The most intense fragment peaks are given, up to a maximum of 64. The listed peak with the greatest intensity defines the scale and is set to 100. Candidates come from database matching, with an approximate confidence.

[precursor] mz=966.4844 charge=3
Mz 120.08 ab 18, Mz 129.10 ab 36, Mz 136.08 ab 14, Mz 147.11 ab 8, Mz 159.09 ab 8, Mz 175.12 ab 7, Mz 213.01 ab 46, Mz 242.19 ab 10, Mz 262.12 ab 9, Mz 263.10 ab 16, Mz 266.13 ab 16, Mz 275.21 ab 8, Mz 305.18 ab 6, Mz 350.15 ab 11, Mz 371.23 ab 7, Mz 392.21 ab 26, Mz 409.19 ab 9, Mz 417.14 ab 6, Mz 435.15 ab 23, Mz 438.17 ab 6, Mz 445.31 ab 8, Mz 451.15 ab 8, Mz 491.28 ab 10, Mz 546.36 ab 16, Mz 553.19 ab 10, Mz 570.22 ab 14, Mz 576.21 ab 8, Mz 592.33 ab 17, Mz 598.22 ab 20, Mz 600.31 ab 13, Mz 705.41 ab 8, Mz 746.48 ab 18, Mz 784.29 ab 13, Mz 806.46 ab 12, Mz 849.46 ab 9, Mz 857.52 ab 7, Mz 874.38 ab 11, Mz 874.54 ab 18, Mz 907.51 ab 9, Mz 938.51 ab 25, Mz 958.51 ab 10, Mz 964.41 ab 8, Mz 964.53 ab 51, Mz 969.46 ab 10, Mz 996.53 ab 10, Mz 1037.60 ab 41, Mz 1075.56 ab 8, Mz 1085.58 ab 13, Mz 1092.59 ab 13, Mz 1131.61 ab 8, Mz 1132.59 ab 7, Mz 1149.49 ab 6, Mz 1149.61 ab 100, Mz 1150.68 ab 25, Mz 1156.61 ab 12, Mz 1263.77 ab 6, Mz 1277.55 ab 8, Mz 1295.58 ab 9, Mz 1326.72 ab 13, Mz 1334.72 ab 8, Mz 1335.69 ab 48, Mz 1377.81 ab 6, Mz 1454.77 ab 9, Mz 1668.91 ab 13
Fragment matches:
| m/z | ion |
|---|---|
| 147.11 | y1 |
| 275.21 | y2 |
| 445.31 | y4 |
| 546.36 | y5 |
| 746.48 | y7 |
| 874.54 | y8 |
| 1037.60 | y9 |
| 1150.68 | y10 |
| 1263.77 | y11 |
| 1377.81 | y12 |
| 242.19 | b2 |
| 371.23 | b3 |
| 964.41 | b8 |
| 1149.49 | b10 |
| 1277.55 | b11 |
| 874.38 | b15++ |
| 129.10 | y1-H2O |
| 857.52 | y8-NH3 |
| 958.51 | y17-H2O++ |
| 136.08 | imm(Y) |
Peptide candidates: {"LKEEDM(+15.99)AMNAQQDNILYQTVTGLKK": "tentative, 55%", "LKEEDMAM(+15.99)NAQQDNILYQTVTGLKK": "tentative, 40%"}
Protein match: Serine/threonine-protein kinase RIO1 (RIOK1, Q9BRS2)

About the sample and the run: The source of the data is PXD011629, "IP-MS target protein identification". The protease used was trypsin. These are HCD spectra.